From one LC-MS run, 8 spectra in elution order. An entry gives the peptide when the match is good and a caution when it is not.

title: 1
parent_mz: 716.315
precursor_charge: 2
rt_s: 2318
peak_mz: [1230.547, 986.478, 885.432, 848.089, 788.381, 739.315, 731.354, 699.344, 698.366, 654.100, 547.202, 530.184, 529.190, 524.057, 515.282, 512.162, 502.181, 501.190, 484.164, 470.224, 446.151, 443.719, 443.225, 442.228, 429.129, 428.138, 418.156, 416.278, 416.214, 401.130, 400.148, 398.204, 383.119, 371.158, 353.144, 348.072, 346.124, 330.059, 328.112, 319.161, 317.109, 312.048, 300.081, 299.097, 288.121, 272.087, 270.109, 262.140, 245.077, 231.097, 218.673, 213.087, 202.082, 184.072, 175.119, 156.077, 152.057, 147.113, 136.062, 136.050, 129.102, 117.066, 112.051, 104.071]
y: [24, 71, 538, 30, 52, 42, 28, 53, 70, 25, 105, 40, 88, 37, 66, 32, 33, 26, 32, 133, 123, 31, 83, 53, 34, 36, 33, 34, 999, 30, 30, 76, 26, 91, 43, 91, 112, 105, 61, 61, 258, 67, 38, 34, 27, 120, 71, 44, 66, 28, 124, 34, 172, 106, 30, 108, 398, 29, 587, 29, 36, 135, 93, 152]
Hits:
1. (cam)-SGDETPGSEVPGDK (65%)
What each peak is: [(117.07, "a1"), (129.10, "y1-H2O"), (147.11, "y1"), (184.07, "b2-H2O"), (202.08, "b2"), (213.09, "internal ET-H2O"), (231.10, "internal ET"), (245.08, "internal DE"), (262.14, "y2"), (270.11, "internal PGD"), (299.10, "b3-H2O"), (317.11, "b3"), (319.16, "y3"), (328.11, "internal DET-H2O"), (346.12, "internal DET"), (371.16, "internal PGSE"), (398.20, "y4-H2O"), (416.21, "y4"), (418.16, "a4"), (428.14, "b4-H2O"), (446.15, "b4"), (470.22, "internal PGSEV"), (515.28, "y5"), (529.19, "b5-H2O"), (547.20, "b5"), (731.35, "y7"), (788.38, "y8"), (885.43, "y9"), (986.48, "y10"), (1230.55, "y12")]

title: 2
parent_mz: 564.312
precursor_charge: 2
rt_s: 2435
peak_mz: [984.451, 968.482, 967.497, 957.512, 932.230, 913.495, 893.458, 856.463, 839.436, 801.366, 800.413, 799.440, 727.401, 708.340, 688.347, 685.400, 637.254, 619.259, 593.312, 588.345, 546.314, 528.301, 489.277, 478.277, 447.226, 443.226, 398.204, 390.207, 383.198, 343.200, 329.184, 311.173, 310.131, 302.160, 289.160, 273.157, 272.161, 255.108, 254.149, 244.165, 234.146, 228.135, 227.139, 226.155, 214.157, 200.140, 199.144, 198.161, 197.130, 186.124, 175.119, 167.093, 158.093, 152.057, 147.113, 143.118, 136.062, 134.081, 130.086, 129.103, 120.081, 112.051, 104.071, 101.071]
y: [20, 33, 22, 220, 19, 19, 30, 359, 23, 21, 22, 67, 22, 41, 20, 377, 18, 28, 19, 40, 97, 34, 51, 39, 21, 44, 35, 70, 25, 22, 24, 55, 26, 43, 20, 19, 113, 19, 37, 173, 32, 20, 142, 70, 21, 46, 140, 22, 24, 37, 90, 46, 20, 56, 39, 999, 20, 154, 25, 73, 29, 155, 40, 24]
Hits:
1. (cam)-ITGNPVVTNR (85%)
Source protein: Helicase MOV-10 (MOV10, Q9HCE1)
What each peak is: [(143.12, "a1"), (158.09, "y1-NH3"), (175.12, "y1"), (197.13, "internal PV"), (199.14, "internal VV"), (244.17, "a2"), (254.15, "b2-H2O"), (272.16, "b2"), (289.16, "y2"), (311.17, "b3-H2O"), (329.18, "b3"), (343.20, "y6++"), (390.21, "y3"), (443.23, "b4"), (489.28, "y4"), (588.35, "y5"), (685.40, "y6"), (799.44, "y7"), (839.44, "y8-NH3"), (856.46, "y8"), (957.51, "y9")]

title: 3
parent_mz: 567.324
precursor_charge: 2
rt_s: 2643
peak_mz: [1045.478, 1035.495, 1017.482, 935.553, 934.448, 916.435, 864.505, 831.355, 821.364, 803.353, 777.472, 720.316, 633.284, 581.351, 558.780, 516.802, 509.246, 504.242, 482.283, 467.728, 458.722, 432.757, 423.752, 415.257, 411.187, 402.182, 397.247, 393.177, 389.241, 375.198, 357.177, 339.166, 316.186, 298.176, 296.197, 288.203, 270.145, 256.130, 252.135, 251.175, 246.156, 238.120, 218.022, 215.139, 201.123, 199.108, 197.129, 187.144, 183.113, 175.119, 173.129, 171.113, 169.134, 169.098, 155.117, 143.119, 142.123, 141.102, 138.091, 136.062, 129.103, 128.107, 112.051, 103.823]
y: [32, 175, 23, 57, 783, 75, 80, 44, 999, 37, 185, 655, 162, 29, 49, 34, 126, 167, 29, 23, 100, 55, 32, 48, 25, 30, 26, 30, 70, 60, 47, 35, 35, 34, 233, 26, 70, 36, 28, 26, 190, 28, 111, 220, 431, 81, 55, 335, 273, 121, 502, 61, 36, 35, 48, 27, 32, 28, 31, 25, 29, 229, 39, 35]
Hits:
1. TPASPVVH(cam)IR (40%)
What each peak is: [(171.11, "a2"), (175.12, "y1"), (199.11, "b2"), (252.14, "b3-H2O"), (270.15, "b3"), (288.20, "y2"), (339.17, "b4-H2O"), (357.18, "b4"), (389.24, "y6++"), (423.75, "y7-H2O++"), (432.76, "y7++"), (482.28, "y3"), (516.80, "y9++"), (581.35, "y4"), (777.47, "y6"), (864.51, "y7")]

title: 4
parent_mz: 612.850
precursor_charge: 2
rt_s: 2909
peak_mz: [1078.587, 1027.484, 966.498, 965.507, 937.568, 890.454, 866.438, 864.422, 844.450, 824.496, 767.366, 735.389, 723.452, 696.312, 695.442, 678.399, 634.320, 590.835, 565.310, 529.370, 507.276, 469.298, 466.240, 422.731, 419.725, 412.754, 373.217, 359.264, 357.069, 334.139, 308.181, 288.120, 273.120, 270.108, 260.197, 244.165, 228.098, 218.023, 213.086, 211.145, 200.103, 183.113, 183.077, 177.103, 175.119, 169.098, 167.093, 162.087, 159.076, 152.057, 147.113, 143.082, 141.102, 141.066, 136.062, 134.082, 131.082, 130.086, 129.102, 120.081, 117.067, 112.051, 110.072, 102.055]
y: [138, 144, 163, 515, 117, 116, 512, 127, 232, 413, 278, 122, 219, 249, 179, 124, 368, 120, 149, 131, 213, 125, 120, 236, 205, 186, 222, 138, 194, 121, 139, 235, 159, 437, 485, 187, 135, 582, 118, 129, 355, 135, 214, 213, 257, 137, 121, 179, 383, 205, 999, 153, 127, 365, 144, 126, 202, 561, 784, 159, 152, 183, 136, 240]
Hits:
1. GTEITH(cam)AVVIK (90%)
What each peak is: [(102.06, "Imm-E"), (110.07, "Imm-H"), (129.10, "y1-H2O"), (130.09, "y1-NH3"), (131.08, "a2"), (141.07, "b2-H2O"), (147.11, "y1"), (159.08, "b2"), (260.20, "y2"), (270.11, "b3-H2O"), (288.12, "b3"), (359.26, "y3"), (412.75, "y7++"), (466.24, "internal TH(cam)AV"), (469.30, "y8++"), (529.37, "y5"), (723.45, "y6"), (767.37, "b7"), (824.50, "y7"), (866.44, "b8"), (965.51, "b9"), (1078.59, "b10")]

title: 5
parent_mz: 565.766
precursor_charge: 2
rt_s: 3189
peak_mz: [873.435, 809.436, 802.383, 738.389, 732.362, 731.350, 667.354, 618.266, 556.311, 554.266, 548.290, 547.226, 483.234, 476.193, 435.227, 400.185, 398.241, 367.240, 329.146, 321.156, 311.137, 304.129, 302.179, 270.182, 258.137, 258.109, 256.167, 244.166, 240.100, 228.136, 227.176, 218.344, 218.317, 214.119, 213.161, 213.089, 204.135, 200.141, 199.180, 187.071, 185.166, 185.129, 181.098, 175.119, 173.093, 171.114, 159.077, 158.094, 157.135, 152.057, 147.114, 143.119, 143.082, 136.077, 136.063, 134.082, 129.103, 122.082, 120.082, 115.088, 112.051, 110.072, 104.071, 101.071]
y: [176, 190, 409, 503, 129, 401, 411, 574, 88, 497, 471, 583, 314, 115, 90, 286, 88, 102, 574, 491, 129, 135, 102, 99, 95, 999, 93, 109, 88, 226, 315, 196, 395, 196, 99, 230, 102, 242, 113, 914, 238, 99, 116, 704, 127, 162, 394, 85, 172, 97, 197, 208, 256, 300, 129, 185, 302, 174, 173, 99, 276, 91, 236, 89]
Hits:
1. DAAAALAAM(ox)N(-nh3)GR (70%)
What each peak is: [(158.09, "y1-NH3"), (159.08, "a2"), (175.12, "y1"), (187.07, "b2"), (214.12, "internal AAA"), (240.10, "b3-H2O"), (256.17, "internal AAL"), (258.11, "b3"), (311.14, "b4-H2O"), (329.15, "b4"), (400.19, "b5"), (476.19, "y4"), (483.23, "y5-CH4SO"), (547.23, "y5"), (554.27, "y6-CH4SO"), (618.27, "y6"), (667.35, "y7-CH4SO"), (731.35, "y7"), (738.39, "y8-CH4SO"), (802.38, "b9")]

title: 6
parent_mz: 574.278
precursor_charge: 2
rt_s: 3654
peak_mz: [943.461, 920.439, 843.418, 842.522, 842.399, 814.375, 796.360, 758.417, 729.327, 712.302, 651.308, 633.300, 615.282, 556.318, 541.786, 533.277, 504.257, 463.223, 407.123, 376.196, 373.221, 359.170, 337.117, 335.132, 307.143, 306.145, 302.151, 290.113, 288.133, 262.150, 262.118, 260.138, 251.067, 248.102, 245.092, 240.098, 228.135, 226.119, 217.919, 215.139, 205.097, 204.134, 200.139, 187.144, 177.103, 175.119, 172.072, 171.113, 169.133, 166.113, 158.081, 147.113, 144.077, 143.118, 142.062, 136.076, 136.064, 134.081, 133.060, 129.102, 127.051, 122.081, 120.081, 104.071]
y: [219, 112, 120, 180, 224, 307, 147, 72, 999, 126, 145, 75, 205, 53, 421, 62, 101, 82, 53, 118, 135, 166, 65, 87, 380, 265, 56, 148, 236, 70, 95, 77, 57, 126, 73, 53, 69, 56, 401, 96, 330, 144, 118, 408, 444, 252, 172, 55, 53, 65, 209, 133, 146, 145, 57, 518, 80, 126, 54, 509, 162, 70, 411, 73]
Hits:
1. GFTLND(-h2o)AANSR (85%)
Source protein: Leucine-rich PPR motif-containing protein, mitochondrial (LRPPRC, P42704)
What each peak is: [(120.08, "Imm-F"), (175.12, "y1"), (177.10, "a2"), (205.10, "b2"), (240.10, "internal D(-h2o)AA"), (262.15, "y2"), (288.13, "b3-H2O"), (306.15, "b3"), (359.17, "y3-NH3"), (376.20, "y3"), (463.22, "y9-H2O++"), (533.28, "b5"), (615.28, "y6"), (712.30, "y7-NH3"), (729.33, "y7"), (842.40, "y8"), (943.46, "y9")]

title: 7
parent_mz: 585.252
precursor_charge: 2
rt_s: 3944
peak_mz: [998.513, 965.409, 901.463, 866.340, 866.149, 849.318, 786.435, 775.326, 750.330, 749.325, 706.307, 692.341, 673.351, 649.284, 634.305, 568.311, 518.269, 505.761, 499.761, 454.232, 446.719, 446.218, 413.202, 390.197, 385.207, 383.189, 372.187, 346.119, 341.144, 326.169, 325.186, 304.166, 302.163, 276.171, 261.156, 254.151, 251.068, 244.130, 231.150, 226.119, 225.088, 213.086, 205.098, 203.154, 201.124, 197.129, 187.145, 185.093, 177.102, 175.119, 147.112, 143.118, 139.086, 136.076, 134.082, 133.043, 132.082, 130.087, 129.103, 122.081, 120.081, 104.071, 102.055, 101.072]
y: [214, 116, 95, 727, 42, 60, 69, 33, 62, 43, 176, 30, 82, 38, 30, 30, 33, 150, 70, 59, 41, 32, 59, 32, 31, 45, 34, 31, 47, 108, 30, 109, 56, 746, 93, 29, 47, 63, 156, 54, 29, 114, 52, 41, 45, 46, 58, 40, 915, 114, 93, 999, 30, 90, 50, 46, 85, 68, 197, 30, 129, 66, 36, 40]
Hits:
1. (cam)-FVC(cam)GQC(cam)WR (85%)
Source protein: Zinc finger CCCH domain-containing protein 7B (ZC3H7B, Q9UGR2)
What each peak is: [(101.07, "Imm-Q"), (120.08, "Imm-F"), (133.04, "Imm-C(cam)"), (175.12, "y1"), (177.10, "a1"), (205.10, "b1"), (276.17, "a2"), (304.17, "b2"), (346.12, "internal C(cam)GQ"), (706.31, "y5"), (849.32, "y6-NH3"), (866.34, "y6"), (965.41, "y7")]

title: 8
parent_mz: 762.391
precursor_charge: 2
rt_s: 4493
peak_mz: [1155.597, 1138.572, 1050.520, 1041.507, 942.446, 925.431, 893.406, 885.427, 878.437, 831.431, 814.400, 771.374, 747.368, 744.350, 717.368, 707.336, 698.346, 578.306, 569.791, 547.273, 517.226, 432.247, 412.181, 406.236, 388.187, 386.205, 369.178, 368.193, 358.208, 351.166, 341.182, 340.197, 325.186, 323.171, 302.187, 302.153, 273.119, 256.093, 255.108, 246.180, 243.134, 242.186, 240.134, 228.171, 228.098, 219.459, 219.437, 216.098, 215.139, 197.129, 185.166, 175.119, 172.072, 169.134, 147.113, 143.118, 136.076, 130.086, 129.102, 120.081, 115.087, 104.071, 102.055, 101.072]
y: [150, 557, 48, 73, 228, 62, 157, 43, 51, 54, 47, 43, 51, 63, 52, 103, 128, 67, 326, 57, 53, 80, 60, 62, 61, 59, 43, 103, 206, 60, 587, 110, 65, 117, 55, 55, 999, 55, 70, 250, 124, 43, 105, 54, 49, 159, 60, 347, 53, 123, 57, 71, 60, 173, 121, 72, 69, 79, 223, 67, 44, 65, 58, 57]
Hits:
1. TNGLPVQN(-nh3)GIDADVK (45%)
2. TNGLPVQ(-nh3)NGIDADVK (25%)
Too few site-determining ions to place the modification firmly.
What each peak is (best match): [(101.07, "Imm-Q"), (129.10, "y1-H2O"), (130.09, "y1-NH3"), (147.11, "y1"), (169.13, "internal PV-CO"), (172.07, "internal NG"), (197.13, "internal PV"), (216.10, "b2"), (228.17, "y2-H2O"), (246.18, "y2"), (255.11, "b3-H2O"), (256.09, "b3-NH3"), (273.12, "b3"), (325.19, "internal PVQ"), (358.21, "a4"), (368.19, "b4-H2O"), (369.18, "b4-NH3"), (386.21, "b4"), (432.25, "y4"), (547.27, "y5"), (569.79, "y11++"), (717.37, "y7"), (814.40, "y8"), (925.43, "y9-NH3"), (942.45, "y9"), (1041.51, "y10"), (1138.57, "y11")]

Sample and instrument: Biological source: Homo sapiens. The study maps RNA-binding proteins (the RBPome) of primary T helper cells by UV crosslinking followed by oligo-dT RNA interactome capture and orthogonal organic phase separation. This human RNA interactome capture subset compares UV-crosslinked with non-crosslinked CD4+ T cell blasts cultured under TH0 conditions from separate donors, plus one induced regulatory T cell sample. The sample: material: CD4+ T helper cells (TH0 culture); treatment: UV crosslinking; extract: oligo-dT RNA interactome capture eluate, RNase treated. Enzyme: trypsin. MS2 spectra: HCD, acquired on Q Exactive HF.